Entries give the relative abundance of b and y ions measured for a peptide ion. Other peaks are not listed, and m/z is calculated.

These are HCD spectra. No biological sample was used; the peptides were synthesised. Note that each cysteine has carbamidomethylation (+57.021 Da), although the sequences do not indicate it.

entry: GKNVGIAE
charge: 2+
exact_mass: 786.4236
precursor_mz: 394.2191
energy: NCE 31
Mz: [148.0604,186.1237,219.0975,300.1666,399.2350,456.2565,569.3406,640.3777]
RelativeIntensity: [100,20,59,8,10,13,14,3]
ion: ["y1","b2","y2","b3","b4","b5","b6","b7"]

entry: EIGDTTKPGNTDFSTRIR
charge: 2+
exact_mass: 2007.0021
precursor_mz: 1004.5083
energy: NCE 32
Mz: [175.1190,696.3731,779.4523,797.4208,883.4450,939.9871,1229.5645,1263.6440]
RelativeIntensity: [18,6,29,100,6,18,12,24]
ion: ["y1","y12++","y6","y14++","y16++","y17++","b12","y11"]

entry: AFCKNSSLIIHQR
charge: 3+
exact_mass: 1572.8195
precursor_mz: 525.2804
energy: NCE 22
Mz: [440.2365,553.3205,678.3643]
RelativeIntensity: [100,100,100]
ion: ["y3","y4","y11++"]

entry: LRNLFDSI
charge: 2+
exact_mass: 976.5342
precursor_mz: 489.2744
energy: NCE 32
Mz: [132.1019,219.1339,270.1924,334.1609,380.2110,384.2354,423.7271,497.3195,644.3879,759.4148,846.4468,864.4574]
RelativeIntensity: [34,36,5,2,3,9,3,36,37,100,35,2]
ion: ["y1","y2","b2","y3","b6++","b3","b7++","b4","b5","b6","b7","y7"]

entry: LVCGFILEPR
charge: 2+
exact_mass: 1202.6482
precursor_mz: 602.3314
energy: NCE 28
Mz: [175.1190,213.1598,272.1717,373.1904,401.2143,430.2119,496.2551,514.2984,545.7893,577.2803,627.3824,690.3643,774.4509,803.4484,831.4723,932.4910,991.5030,1090.5714]
RelativeIntensity: [1,24,31,12,14,2,50,30,8,5,28,4,17,2,51,1,100,4]
ion: ["y1","b2","y2","b3","y3","b4","y8++","y4","y9++","b5","y5","b6","y6","b7","y7","b8","y8","y9"]

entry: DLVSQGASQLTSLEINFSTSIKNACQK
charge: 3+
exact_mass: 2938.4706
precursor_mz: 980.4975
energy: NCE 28
Mz: [147.1128,229.1183,328.1867,415.2187,435.2020,600.2988,620.2820,699.3457,748.3770,755.8878,758.3679,820.4091,876.9511,886.4265,920.4671,948.4931,970.9910,999.5106,1027.5330,1049.5408,1091.5623,1135.0782,1136.5729,1170.5968,1199.1075,1263.1368,1283.6412,1306.6528,1356.1871,1397.6842,1510.7682,1639.8108]
RelativeIntensity: [12,100,37,16,12,10,20,16,27,8,8,22,10,10,27,25,55,12,43,12,22,57,29,29,92,22,16,51,10,24,14,10]
ion: ["y1","b2","b3","b4","y3","b6","y5","y12++","y6","y13++","b8","y14++","y15++","b9","y16++","y8","y17++","b10","y18++","y9","y19++","y20++","y10","y21++","y22++","y23++","y11","y24++","y25++","y12","y13","y14"]